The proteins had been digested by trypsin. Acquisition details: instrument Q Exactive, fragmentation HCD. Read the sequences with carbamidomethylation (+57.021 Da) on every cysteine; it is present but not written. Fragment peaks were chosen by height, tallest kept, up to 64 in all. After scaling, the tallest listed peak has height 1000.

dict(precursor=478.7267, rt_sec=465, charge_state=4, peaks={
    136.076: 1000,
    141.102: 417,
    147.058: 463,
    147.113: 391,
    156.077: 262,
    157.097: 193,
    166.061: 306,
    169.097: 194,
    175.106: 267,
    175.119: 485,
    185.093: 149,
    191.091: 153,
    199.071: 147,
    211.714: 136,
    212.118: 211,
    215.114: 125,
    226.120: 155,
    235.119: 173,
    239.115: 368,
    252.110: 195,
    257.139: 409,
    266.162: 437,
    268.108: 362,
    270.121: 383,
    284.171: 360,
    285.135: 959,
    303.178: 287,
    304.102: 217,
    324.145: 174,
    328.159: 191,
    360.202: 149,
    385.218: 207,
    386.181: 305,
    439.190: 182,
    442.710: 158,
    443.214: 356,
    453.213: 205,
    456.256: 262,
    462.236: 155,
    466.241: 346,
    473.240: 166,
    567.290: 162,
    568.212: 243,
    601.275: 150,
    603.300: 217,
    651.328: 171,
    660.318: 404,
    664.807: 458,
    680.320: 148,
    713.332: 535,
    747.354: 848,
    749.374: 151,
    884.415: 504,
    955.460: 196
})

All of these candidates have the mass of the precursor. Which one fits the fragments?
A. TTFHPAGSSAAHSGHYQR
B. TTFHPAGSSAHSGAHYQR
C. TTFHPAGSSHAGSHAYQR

A.

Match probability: 99%
Annotated peaks: 175.119 y1, 303.178 y2, 466.241 y3, 603.300 y4, 660.318 y5, 747.354 y6, 884.415 y7, 442.710 y7^2, 955.460 y8, 664.807 y13^2, 713.332 y14^2, 328.159 b6^2, 185.093 b2-18, 175.106 a2, 226.120 int(PAG), 386.181 int(TFH), 136.076 immonium Y